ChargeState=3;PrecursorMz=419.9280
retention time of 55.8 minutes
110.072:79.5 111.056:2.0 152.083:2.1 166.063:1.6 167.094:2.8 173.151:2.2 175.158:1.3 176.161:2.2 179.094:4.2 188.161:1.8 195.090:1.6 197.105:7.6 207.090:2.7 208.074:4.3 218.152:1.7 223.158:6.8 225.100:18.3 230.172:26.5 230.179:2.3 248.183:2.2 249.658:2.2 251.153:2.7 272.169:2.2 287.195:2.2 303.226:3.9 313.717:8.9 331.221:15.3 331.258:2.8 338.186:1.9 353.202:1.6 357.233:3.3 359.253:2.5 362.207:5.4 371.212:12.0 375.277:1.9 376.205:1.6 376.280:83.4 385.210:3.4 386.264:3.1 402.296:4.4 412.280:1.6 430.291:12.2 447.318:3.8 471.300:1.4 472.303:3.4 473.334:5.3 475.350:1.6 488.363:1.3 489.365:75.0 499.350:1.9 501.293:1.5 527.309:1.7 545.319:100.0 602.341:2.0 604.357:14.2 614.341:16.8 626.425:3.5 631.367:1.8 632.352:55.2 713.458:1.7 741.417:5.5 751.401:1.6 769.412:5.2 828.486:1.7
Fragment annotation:
ion	m/z
y1 +K(+229.16)	376.280
y2 +I	489.365
y3 +H	626.425
y3++	313.717
y4 +S	713.458
y4++	357.233
y5 +D	828.486
b1 +(+229.16)-T	331.221
b2 +V	430.291
b3 +D	545.319
b4 +S	632.352
b5 +H	769.412
b5++	385.210
y1-NH3	359.253
b2-H2O	412.280
b3-H2O	527.309
b4-H2O	614.341
b5-H2O	751.401
b5-H2O++	376.205
a1	303.226
a2	402.296
a4	604.357
a5	741.417
int. SH-CO	197.105
int. SH-H2O	207.090
int. HI-CO	223.158
int. SH	225.100
int. HI	251.153
int. SHI	338.186
imm(H)	110.072
tag ion	230.172
Top candidate: (+229.16)-TVDSHIK(+229.16) 0.99
Molecular formula: C50[13C]8H98N12[15N]2O16
Error: +10.1 ppm
Share of listed intensity explained: 86%
Bond coverage: 6 of 6
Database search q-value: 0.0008
Protein match: Stage 0 sporulation protein A homolog (Dhaf_2286, B8FSV6)
Species: Desulfitobacterium hafniense
Neutral mass: 1256.762 Da

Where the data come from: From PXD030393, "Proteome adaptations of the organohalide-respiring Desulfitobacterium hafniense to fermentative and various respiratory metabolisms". The biological material was derived from Desulfitobacterium hafniense DCB-2. Recorded for this sample: strain: DCB-2; material: cells; extract: OFF-Gel peptide fraction; fraction: 09. The peptides come from proteins digested with trypsin. Acquisition: HCD on Orbitrap Fusion Lumos.